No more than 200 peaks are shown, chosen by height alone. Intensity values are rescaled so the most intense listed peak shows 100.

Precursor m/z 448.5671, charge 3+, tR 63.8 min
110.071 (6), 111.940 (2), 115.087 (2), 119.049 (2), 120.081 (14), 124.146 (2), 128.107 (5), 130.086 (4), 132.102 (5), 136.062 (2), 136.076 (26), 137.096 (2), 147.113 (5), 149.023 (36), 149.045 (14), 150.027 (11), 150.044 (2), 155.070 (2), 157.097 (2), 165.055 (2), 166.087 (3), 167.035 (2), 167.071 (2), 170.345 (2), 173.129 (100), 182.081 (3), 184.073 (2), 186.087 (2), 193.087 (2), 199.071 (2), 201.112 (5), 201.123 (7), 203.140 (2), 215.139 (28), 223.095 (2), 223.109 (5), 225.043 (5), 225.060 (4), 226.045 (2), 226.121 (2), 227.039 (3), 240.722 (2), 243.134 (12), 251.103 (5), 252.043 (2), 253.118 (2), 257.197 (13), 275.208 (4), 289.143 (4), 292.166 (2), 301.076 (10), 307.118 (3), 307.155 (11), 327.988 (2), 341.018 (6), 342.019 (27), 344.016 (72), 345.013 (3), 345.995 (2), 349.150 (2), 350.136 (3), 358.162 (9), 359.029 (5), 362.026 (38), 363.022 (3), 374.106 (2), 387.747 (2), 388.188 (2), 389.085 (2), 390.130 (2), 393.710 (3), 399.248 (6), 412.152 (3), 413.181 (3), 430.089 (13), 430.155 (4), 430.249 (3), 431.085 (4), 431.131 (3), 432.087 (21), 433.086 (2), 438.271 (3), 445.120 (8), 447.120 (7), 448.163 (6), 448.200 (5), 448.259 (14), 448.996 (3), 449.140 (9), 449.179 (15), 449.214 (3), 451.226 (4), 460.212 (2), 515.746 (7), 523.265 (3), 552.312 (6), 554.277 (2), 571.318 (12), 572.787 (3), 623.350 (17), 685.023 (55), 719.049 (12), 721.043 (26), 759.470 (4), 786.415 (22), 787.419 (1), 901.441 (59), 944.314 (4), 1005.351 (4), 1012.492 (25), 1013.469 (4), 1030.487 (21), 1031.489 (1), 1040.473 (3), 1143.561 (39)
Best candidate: SILEDYANYKK
Posterior probability: 99%
Runners-up: none
Elemental formula: C61H94N14O20
Calculated mass: 1342.6769 Da
Share of listed intensity explained: 33%
From protein: Mortality factor 4-like protein 1 (MORF4L1, Q9UBU8)
Location: 231-241
Species: Homo sapiens
Observed mass: 1342.679 Da
Order not fixed by the main ion series: S1-I2
Ion assignments: 147.113 = y1, 275.208 = y2, 438.271 = y3, 552.312 = y4, 623.350 = y5, 786.415 = y6, 393.710 = y6^2+, 901.441 = y7, 451.226 = y7^2+, 1030.487 = y8, 515.746 = y8^2+, 1143.561 = y9, 201.123 = b2, 130.086 = y1-NH3, 257.197 = y2-H2O, 173.129 = a2, 349.150 = int. YAN, 350.136 = int. DYA, 358.162 = int. LED, 136.076 = imm(Y), 787.419 = y6 isotope, 1031.489 = y8 isotope

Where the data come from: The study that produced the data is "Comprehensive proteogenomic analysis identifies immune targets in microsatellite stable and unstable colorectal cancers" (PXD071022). Sample source (organism): Homo sapiens. Frozen tumour tissue was homogenised and lysed in CHAPS. MHC I complexes were immunoprecipitated with W6/32, eluted with acid and peptides desalted on C18 stage tips. Runs used a nanoLC Aurora 25 cm C18 column with a 106 min gradient on an Orbitrap Ascend in DDA mode. Recorded for this sample: material: primary tumor tissue (colon); clinical group: gastrointestinal stromal tumor; extract: HLA class I peptides (W6/32 immunoprecipitation). Data were acquired on peptides that had not been treated with a protease. Spectrometer: Orbitrap Ascend.